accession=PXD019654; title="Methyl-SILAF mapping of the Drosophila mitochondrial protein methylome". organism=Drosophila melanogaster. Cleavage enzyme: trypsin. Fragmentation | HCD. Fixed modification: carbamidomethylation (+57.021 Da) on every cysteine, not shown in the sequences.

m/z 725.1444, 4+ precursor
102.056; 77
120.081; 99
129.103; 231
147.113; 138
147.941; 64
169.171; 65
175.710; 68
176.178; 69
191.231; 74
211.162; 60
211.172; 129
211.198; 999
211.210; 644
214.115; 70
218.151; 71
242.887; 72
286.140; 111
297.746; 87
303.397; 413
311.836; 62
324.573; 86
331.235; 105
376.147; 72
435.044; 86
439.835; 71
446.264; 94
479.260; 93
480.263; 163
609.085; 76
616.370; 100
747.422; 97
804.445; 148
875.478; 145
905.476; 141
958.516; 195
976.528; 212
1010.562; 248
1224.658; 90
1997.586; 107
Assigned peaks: [(102.056, "immonium E"), (120.081, "immonium F"), (129.103, "y1-H2O"), (147.113, "y1"), (218.151, "y2"), (286.140, "int EVG"), (331.235, "y3"), (446.264, "y4"), (480.263, "b4"), (616.370, "y6"), (747.422, "y15++"), (804.445, "b8"), (875.478, "b9"), (958.516, "b10-H2O"), (976.528, "b10"), (1010.562, "y10"), (1224.658, "y12")]
Rank 1: KFGFPVGAATLADEVGIDVGSHIAVDLAK - good, 90%
Modifications: none
Molecular formula: C132H209N33O40
Precursor error: +5.2 ppm
Share of listed intensity explained: 39%
Cleavages seen: 12 of 28
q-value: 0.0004
Protein: Trifunctional enzyme subunit alpha, mitochondrial (Mtpalpha, Q9V397)